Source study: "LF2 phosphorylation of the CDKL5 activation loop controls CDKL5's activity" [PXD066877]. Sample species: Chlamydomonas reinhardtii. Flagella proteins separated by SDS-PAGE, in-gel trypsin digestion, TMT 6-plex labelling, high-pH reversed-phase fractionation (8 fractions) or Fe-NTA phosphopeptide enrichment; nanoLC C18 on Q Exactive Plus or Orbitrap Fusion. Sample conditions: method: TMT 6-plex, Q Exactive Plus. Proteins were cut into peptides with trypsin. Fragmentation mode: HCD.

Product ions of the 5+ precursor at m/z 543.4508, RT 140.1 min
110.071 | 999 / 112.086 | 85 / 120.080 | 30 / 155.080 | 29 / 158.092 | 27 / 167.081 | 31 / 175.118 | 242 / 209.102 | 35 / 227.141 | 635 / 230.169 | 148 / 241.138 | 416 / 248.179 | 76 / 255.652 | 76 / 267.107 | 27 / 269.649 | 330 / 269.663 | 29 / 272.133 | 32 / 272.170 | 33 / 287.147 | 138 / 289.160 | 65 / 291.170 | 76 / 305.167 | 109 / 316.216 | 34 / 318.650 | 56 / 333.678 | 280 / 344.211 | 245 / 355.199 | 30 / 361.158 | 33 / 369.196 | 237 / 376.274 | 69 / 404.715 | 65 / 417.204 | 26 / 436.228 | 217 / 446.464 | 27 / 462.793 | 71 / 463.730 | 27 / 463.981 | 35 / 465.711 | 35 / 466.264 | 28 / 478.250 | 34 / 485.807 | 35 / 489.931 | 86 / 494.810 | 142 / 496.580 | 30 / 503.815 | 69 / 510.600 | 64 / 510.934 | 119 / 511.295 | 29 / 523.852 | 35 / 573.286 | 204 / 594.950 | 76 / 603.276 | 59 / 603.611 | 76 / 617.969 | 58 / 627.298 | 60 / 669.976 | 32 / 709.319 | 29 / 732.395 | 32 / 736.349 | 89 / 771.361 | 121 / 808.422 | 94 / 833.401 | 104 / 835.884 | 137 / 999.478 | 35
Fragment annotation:
175.118  y1
289.160  y2
436.228  y3
573.286  y4
287.147  y4++
736.349  y5
833.401  y6
417.204  y6++
344.211  b2
241.138  b3++
269.649  b4++
305.167  b5++
333.678  b6++
369.196  b7++
808.422  b8
404.715  b8++
496.580  b13+++
158.092  y1-NH3
272.133  y2-NH3
999.478  y8-H3PO4
771.361  y12-H3PO4++
835.884  y13-H3PO4++
316.216  a2
523.852  parent-H3PO4^5
209.102  internal AH
267.107  internal HE
110.071  imm(H)
112.086  imm(R-NH3)
120.080  imm(F)
230.169  intact tag
Call: [TMT6plex]-GGHGAGAAHEQEREPS[Phospho]PYHFNR
Estimated probability: 99%
Calculated monoisotopic mass: 2712.2146 Da; Precursor error: +1.1 ppm; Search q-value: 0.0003; Taxon: Chlamydomonas reinhardtii; Stretches of unproven order: G1-G2, H9-R13, E14-S16